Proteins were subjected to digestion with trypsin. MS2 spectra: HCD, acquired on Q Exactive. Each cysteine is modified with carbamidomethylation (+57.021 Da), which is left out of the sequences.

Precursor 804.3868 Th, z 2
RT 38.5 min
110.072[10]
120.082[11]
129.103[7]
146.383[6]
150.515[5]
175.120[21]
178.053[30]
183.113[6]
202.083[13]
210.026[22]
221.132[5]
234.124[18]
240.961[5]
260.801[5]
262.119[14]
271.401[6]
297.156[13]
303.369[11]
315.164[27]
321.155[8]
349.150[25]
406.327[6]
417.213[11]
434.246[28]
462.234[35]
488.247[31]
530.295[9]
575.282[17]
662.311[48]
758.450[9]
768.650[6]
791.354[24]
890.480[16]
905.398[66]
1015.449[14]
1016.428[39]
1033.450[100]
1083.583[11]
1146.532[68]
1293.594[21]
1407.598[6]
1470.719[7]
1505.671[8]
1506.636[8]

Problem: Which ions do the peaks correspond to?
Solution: 175.120 [y1]; 488.247 [y4]; 575.282 [y5]; 662.311 [y6]; 791.354 [y7]; 905.398 [y8]; 1033.450 [y9]; 1146.532 [y10]; 1293.594 [y11]; 315.164 [b3]; 462.234 [b4]; 1015.449 [y9-H2O]; 1016.428 [y9-NH3]; 183.113 [b2-H2O]; 297.156 [b3-H2O]; 202.083 [SN internal]; 234.124 [NF-CO internal]; 262.119 [NF internal]; 349.150 [SNF internal]; 120.082 [Imm-F]

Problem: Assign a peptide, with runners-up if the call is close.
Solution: ISNFIQNESSPSER
Assignment confidence: 99%

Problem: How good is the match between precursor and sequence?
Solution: A theoretical m/z of 804.3866 puts the error at +0.2 ppm.

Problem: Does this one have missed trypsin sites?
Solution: Missed cleavages: none.

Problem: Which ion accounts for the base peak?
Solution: For m/z 1033.450, the assignment is y9: the last 9 residues (QNESSPSER), charge 1+.

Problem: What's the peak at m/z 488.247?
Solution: The annotation at m/z 488.247 is y4, which stands for the last 4 residues (PSER), charge 1+.